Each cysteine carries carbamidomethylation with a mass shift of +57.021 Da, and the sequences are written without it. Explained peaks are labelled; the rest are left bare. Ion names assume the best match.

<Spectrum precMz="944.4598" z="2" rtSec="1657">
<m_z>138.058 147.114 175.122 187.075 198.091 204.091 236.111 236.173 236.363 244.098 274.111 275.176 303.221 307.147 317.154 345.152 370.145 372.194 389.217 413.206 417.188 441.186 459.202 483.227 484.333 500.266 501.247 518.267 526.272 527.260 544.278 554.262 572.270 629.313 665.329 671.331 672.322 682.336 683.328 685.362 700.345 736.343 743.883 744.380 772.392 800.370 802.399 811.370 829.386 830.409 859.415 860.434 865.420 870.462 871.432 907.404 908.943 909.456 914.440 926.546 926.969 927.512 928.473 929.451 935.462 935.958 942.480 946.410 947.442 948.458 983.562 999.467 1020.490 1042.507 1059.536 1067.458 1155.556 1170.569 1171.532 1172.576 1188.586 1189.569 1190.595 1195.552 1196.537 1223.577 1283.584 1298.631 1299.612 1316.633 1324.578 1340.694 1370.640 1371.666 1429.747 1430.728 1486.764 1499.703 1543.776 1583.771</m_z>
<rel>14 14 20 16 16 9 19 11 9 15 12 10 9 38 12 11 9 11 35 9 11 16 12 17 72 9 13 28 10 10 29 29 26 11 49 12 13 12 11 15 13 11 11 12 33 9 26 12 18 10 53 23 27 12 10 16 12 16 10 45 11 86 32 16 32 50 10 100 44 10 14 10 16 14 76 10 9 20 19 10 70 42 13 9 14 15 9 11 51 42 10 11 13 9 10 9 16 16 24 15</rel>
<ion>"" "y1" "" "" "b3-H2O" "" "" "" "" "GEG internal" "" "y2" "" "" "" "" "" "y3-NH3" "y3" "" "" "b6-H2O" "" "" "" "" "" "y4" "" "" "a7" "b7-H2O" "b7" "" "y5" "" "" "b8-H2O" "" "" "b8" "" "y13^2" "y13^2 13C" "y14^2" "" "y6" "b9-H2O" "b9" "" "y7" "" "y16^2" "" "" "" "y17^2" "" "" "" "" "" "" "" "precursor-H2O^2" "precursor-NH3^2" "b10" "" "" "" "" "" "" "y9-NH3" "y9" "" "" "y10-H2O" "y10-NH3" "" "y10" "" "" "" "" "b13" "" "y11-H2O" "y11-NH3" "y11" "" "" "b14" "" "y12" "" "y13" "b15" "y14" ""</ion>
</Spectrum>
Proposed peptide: ASGEGGLQELSGHFENQK
How sure: 99%
Also possible: none in contention
Molecular formula: C79H122N24O30
Precursor error: +15.4 ppm
Explained intensity: 48%
Backbone bonds with an ion: 16 of 17
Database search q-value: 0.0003
From protein: Drebrin (DBN1, Q16643)
Position in protein: 45-62
Taxon: Homo sapiens
Neutral mass: 1886.905 Da
Termini: one end was not made by the enzyme
Residues whose order the peaks leave open: G3-E4

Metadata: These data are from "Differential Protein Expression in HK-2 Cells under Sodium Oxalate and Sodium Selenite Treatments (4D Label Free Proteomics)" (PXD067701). The sample was sourced from Homo sapiens. The sample: strain: HK-2; material: cells; treatment: sodium oxalate. The sample was digested using trypsin. MS instrument: Q Exactive | fragmentation: HCD.